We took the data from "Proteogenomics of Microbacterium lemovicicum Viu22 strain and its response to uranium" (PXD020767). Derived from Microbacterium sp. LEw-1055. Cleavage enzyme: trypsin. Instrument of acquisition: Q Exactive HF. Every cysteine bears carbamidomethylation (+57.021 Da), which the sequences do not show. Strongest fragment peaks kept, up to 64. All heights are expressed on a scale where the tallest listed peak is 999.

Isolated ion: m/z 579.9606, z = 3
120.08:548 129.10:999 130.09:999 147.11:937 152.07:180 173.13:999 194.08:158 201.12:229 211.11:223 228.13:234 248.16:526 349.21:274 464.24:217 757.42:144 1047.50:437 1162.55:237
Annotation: y1-18 = 129.10; y1-17 = 130.09; internal-SI-28 = 173.13; y1 = 147.11; Imm-F = 120.08; y2 = 248.16; y3 = 349.21; b2 = 228.13; internal-SI = 201.12; b2-17 = 211.11; y4 = 464.24
Best match: VQSIADREIFDDTTK 90%
Intensity explained: 84%
Bonds covered: 5 of 14
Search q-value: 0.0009
Protein: Succinate dehydrogenase iron-sulfur subunit (NMQ05_06185, A0ACD4B9V7)
Residues: 152-166
Measured neutral mass: 1736.860 Da